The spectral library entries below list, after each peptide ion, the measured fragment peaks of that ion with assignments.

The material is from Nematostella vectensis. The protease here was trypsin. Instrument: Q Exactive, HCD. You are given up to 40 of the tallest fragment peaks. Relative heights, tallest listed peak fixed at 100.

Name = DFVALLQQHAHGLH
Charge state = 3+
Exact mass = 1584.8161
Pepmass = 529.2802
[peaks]
110.072 -> I=22 "imm. H"
120.081 -> I=30 "imm. F"
129.103 -> I=7
136.076 -> I=17
156.077 -> I=45 "y1"
157.134 -> I=8 "internal AL-CO"
171.113 -> I=7 "internal VA"
173.129 -> I=15
175.087 -> I=8
175.119 -> I=7
183.149 -> I=15
185.129 -> I=7 "internal AL"
211.144 -> I=8
215.139 -> I=20
235.108 -> I=100 "a2"
243.134 -> I=9
263.103 -> I=45 "b2"
284.197 -> I=7 "internal VAL"
326.183 -> I=9 "y3"
362.171 -> I=9 "b3"
406.754 -> I=10
407.254 -> I=32
455.224 -> I=7
455.720 -> I=9 "y8-NH3++"
463.241 -> I=8 "y4"
464.234 -> I=5 "y8++"
484.326 -> I=6
520.772 -> I=17 "y9++"
534.278 -> I=7 "y5"
577.315 -> I=13 "y10++"
602.362 -> I=14
603.365 -> I=17
612.833 -> I=23 "y11++"
649.329 -> I=6
662.368 -> I=11 "y12++"
671.335 -> I=8 "y6"
716.452 -> I=7
812.498 -> I=11
813.501 -> I=34
855.461 -> I=10
Reliability: 99%

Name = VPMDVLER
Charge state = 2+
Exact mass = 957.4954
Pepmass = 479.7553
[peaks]
70.066 -> I=89 "imm. P"
72.081 -> I=49 "imm. V"
73.568 -> I=10
74.061 -> I=6
84.045 -> I=5 "imm. E-H2O"
84.081 -> I=9
86.097 -> I=72 "imm. L/I"
104.053 -> I=9 "imm. M"
110.072 -> I=14
119.082 -> I=5
120.081 -> I=6
129.102 -> I=12
130.086 -> I=4
136.076 -> I=9
147.112 -> I=4
153.102 -> I=13
159.092 -> I=5
169.134 -> I=18 "a2"
175.119 -> I=18 "y1"
196.144 -> I=8
197.129 -> I=16 "b2"
199.180 -> I=8
201.106 -> I=29 "internal PM-CO"
214.155 -> I=5
224.138 -> I=4
227.175 -> I=4
229.100 -> I=11 "internal PM"
344.127 -> I=9 "internal PMD"
389.250 -> I=5
417.247 -> I=8 "y3"
430.220 -> I=100 "y7++"
471.274 -> I=7
504.278 -> I=4
516.315 -> I=14 "y4"
605.325 -> I=8
631.341 -> I=40 "y5"
699.448 -> I=7
718.410 -> I=8
762.380 -> I=29 "y6"
859.426 -> I=10 "y7"
Reliability: 99%